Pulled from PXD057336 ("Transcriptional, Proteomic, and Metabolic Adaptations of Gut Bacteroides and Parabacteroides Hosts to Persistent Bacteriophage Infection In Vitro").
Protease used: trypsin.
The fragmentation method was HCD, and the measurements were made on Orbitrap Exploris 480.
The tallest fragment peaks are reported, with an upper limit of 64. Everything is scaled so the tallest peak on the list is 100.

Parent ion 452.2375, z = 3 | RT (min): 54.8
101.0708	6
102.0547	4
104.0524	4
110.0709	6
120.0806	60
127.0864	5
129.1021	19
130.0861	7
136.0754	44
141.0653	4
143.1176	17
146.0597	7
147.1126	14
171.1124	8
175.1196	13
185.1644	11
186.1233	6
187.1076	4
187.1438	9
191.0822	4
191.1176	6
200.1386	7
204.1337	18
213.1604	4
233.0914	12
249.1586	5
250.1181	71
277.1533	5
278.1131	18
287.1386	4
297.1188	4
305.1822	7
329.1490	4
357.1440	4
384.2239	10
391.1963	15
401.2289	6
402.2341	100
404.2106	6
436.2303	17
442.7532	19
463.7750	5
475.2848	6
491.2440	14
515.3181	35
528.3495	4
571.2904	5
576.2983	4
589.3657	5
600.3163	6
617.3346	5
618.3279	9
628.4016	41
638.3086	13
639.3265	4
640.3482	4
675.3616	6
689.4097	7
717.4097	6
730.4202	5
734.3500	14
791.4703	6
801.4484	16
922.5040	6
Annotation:
* 147.11 = y1
* 204.13 = y2
* 404.21 = y4
* 491.24 = y5
* 638.31 = y6
* 618.33 = b6
* 717.41 = b7
* 576.30 = b11 2+
* 129.10 = y1-H2O
* 130.09 = y1-NH3
* 186.12 = y2-H2O
* 187.11 = y2-NH3
* 600.32 = b6-H2O
* 102.05 = imm. E
* 104.05 = imm. M
* 120.08 = imm. F
Sequences that fit:
1. KIGMTSVFSAEGK (confidence 99%)
Mods: none
Elemental formula: C59H99N15O19S
Error: -4.1 ppm
Matched intensity: 24%
Neutral mass: 1353.691 Da
Order not shown by the fragments: K1-S6, A10-E11